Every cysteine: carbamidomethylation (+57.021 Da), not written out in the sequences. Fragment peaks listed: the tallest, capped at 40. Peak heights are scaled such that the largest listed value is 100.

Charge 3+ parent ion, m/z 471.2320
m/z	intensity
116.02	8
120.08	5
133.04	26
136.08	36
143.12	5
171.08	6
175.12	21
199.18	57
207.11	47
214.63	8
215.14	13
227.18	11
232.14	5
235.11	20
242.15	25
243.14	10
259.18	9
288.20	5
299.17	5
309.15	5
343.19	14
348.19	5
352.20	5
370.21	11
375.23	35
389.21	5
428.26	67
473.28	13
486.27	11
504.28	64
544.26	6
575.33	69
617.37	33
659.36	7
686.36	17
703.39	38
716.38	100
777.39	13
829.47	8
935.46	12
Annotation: y1 (175.12); y2 (288.20); y3 (375.23); y4 (504.28); y5 (617.37); y6 (777.39); y8 (935.46); b2 (235.11); b3 (348.19); y4-18 (486.27); a2 (207.11); imm C(cam) (133.04); imm Y (136.08)
Ranked matches:
1. AYLEGTCLESLR: 99%
Formula: C60H98N16O21S
Theoretical neutral mass: 1410.6813 Da
Matched intensity: 38%
Bond coverage: 9 of 11
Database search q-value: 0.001
Neutral mass: 1410.674 Da

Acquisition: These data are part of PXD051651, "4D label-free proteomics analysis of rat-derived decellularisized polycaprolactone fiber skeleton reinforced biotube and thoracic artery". The sample was obtained from Rattus norvegicus. Conditions of this sample: material: decellularized polycaprolactone fiber reinforced biotube. For digestion, trypsin was used. MS instrument: Orbitrap Fusion | fragmentation: HCD.